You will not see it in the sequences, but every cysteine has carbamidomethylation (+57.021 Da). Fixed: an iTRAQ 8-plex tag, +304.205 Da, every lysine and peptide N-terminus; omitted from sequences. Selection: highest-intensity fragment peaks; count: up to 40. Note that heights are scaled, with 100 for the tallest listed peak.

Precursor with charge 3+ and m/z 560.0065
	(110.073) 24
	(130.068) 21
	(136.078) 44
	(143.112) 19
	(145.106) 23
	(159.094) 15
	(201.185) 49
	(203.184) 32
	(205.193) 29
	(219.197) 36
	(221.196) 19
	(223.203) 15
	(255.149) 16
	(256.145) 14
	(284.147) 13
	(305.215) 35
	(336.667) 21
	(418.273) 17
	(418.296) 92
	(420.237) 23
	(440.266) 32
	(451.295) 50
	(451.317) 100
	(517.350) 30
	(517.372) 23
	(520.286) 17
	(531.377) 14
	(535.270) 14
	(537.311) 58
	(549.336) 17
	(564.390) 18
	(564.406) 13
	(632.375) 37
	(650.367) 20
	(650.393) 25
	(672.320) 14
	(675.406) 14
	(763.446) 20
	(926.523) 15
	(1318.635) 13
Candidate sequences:
1. LMTIYLSTK | high, 98%
PTMs: only the fixed ones
Chemical formula: C63[13C]14H132N16[15N]2O20S
Monoisotopic mass: 1676.9996 Da
Precursor error: -1.2 ppm
Explained intensity: 27%
Bond coverage: 4 of 8
Protein match: Ubiquitin conjugation factor E4 (UBE4A, A0ABI8A8P0)
Position in protein: 571-579
Species: Felis catus
Order not fixed by the main ion series: T3-Y5, L6-T8
Peak annotations:
	(110.073) 24 ?
	(130.068) 21 ?
	(136.078) 44 ?
	(143.112) 19 ?
	(145.106) 23 ?
	(159.094) 15 ?
	(201.185) 49 ?
	(203.184) 32 ?
	(205.193) 29 ?
	(219.197) 36 ?
	(221.196) 19 ?
	(223.203) 15 ?
	(255.149) 16 ?
	(256.145) 14 ?
	(284.147) 13 ?
	(305.215) 35 cleaved tag
	(336.667) 21 ?
	(418.273) 17 ?
	(418.296) 92 b1
	(420.237) 23 ?
	(440.266) 32 ?
	(451.295) 50 ?
	(451.317) 100 y1
	(517.350) 30 ?
	(517.372) 23 ?
	(520.286) 17 ?
	(531.377) 14 ?
	(535.270) 14 ?
	(537.311) 58 ?
	(549.336) 17 b2
	(564.390) 18 ?
	(564.406) 13 ?
	(632.375) 37 b3-H2O
	(650.367) 20 ?
	(650.393) 25 ?
	(672.320) 14 ?
	(675.406) 14 ?
	(763.446) 20 ?
	(926.523) 15 b5
	(1318.635) 13 ?

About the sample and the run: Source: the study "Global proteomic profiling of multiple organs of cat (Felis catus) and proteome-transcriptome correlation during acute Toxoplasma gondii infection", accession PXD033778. Derived from Felis catus. Sample conditions: time: 7 days post-infection. The protein sample was treated with trypsin for digestion. Instrument: TripleTOF 5600.